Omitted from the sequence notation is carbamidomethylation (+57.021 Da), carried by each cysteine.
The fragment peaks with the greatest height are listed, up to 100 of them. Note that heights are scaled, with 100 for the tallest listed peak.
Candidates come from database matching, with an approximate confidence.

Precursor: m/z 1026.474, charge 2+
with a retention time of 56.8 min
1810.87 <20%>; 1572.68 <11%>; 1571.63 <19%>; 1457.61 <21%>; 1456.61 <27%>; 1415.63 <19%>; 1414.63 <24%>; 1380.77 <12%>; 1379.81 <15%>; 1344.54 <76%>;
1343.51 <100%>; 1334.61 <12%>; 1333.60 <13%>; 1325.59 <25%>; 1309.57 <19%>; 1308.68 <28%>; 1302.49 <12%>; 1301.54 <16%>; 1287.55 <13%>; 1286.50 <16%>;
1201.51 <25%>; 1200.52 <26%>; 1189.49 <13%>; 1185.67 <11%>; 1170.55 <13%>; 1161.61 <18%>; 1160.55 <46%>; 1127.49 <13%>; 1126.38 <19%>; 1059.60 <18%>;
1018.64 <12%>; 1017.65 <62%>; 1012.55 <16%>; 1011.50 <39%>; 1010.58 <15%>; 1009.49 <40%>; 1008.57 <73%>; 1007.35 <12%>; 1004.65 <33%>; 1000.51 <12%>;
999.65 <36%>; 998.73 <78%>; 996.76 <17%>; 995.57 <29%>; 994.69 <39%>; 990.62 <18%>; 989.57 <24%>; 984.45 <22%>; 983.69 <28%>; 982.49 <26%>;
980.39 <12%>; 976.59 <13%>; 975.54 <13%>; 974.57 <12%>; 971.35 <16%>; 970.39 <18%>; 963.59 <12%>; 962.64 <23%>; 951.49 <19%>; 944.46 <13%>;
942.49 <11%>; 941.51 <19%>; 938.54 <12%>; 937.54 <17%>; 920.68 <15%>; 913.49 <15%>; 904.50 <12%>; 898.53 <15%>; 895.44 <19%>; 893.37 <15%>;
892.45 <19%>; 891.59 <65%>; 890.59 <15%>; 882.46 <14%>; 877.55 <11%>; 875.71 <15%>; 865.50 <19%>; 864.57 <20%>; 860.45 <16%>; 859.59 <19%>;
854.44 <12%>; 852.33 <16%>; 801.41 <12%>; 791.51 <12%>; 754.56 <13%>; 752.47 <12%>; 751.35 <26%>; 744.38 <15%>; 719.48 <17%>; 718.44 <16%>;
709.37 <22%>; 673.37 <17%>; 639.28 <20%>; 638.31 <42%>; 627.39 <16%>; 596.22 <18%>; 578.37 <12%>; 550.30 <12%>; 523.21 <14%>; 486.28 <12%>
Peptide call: GYFDLIGCDFLIDDNFK (confidence 99%)
Modifications: only the fixed ones
Chemical formula: C95H134N20O29S
Calculated monoisotopic mass: 2050.9346 Da
Share of listed intensity explained: 31%
Bond coverage: 9 of 16
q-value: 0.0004
Precursor neutral mass: 2050.933 Da
Explained peaks:
- 523.21: y4
- 638.31: y5
- 751.35: y6
- 864.57: y7
- 1011.50: y8
- 1126.38: y9
- 1286.50: y10
- 1343.51: y11
- 1456.61: y12
- 596.22: b5
- 709.37: b6
- 1301.54: b11
- 1414.63: b12
- 1325.59: y11-H2O
- 1170.55: b10-H2O
- 1017.65: p-H2O++
- 639.28: y5 isotope
- 752.47: y6 isotope
- 1012.55: y8 isotope
- 1127.49: y9 isotope
- 1287.55: y10 isotope
- 1302.49: b11 isotope
- 1344.54: y11 isotope
- 1415.63: b12 isotope
- 1457.61: y12 isotope

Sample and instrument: Experimental condition: run type: standard; material: synthetic tryptic peptide pool. How were the spectra acquired? On Orbitrap Fusion ETD, using CID. MS2 resolution: low (0.5 m/z tolerance). Origin: chemical peptide synthesis.